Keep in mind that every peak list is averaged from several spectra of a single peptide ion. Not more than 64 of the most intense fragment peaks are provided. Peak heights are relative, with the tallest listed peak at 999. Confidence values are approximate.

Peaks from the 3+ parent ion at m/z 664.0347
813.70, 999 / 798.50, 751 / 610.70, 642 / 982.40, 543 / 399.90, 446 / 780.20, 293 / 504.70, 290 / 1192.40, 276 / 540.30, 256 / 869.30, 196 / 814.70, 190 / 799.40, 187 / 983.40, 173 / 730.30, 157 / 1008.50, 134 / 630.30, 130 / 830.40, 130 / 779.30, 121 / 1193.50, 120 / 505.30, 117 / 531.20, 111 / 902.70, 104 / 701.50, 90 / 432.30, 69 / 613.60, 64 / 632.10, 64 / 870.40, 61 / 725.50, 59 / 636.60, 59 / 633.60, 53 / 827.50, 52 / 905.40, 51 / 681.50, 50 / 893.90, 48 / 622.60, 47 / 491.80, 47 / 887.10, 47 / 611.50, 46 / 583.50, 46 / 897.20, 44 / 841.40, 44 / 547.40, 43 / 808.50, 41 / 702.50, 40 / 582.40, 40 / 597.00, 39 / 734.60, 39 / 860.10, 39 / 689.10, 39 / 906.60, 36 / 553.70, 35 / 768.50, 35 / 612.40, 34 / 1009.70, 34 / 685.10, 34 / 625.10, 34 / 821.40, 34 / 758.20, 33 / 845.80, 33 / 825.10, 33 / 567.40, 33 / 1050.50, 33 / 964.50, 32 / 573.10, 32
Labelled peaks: 399.90 is y8(2+) | 432.30 is y4 | 504.70 is y10(2+) | 531.20 is y5 | 540.30 is b9(2+) | 630.30 is y6 | 701.50 is y7 | 702.50 is y7 13C | 730.30 is b13(2+) | 780.20 is b14(2+) | 798.50 is y8 | 799.40 is y8 13C | 830.40 is b15(2+) | 869.30 is b7 | 870.40 is b7 13C | 982.40 is b8 | 983.40 is b8 13C | 1008.50 is y10 | 1192.40 is b10 | 1193.50 is b10 13C
Top hit: LPVEEWDIPLPAVVTPSK
Confidence: 90%
Other candidates: nothing close
Mods: none
Formula: C94H148N20O27
Calculated monoisotopic mass: 1989.0823 Da
Intensity explained: 54%
Bond coverage: 9 of 17
Order taken from the database: L1-D7, P16-K18

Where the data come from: The biological material was derived from Escherichia coli. Tandem mass spectra were obtained by CID. Low-resolution MS/MS; allow 0.5 m/z on fragment masses.